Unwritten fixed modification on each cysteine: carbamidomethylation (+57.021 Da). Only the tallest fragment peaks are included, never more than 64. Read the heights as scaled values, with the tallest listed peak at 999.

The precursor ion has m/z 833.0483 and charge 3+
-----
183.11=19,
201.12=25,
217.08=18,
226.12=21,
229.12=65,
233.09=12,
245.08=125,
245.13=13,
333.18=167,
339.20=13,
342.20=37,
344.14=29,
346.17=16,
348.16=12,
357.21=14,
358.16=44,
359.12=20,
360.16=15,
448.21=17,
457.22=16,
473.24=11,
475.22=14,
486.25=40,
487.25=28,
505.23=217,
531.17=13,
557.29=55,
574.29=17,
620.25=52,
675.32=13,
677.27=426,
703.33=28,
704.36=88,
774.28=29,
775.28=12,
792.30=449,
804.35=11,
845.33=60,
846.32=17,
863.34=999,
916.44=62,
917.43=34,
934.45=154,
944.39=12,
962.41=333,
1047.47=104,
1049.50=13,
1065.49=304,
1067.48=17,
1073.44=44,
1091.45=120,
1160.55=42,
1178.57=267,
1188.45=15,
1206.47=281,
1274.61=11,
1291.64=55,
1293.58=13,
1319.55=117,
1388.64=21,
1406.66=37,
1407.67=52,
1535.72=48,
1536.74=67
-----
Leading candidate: DKLEAFETMLLDEVADGDGDGEK
Match probability: 99%
Modifications: none; Formula: C105H165N25O43S; Calculated monoisotopic mass: 2496.1214 Da; Precursor mass error: +0.7 ppm; Bonds covered: 17 of 22; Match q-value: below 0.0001; Measured neutral mass: 2496.123 Da; Residues the ladder does not order: D1-L3, E7-T8, G21-K23
Assignments:
333.18: y3
448.21: y4
505.23: y5
620.25: y6
677.27: y7
792.30: y8
863.34: y9
962.41: y10
1091.45: y11
1206.47: y12
1319.55: y13
357.21: b3
486.25: b4
557.29: b5
704.36: b6
934.45: b8
1065.49: b9
1178.57: b10
1291.64: b11
1406.66: b12
1535.72: b13
774.28: y8-H2O
775.28: y8-NH3
845.33: y9-H2O
846.32: y9-NH3
944.39: y10-H2O
1073.44: y11-H2O
1188.45: y12-H2O
226.12: b2-H2O
339.20: b3-H2O
916.44: b8-H2O
917.43: b8-NH3
1047.47: b9-H2O
1160.55: b10-H2O
1274.61: b11-NH3
201.12: LD-CO internal
217.08: DE-CO internal
229.12: LD internal
233.09: TM internal
245.08: DE internal
245.13: ML internal
342.20: LLD internal
348.16: EAF internal
358.16: LDE internal
359.12: ADGD internal
473.24: MLLD internal
475.22: ETML internal
1407.67: b12 iso1

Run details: Biological source: Sordaria macrospora. Recorded for this sample: strain: R19027 (wild type); genotype: wild type; genome: PRJNA391581; material: mycelium; time: 7 days; medium: BMM liquid medium; method: trypsin digestion, pH 8. Protease: trypsin.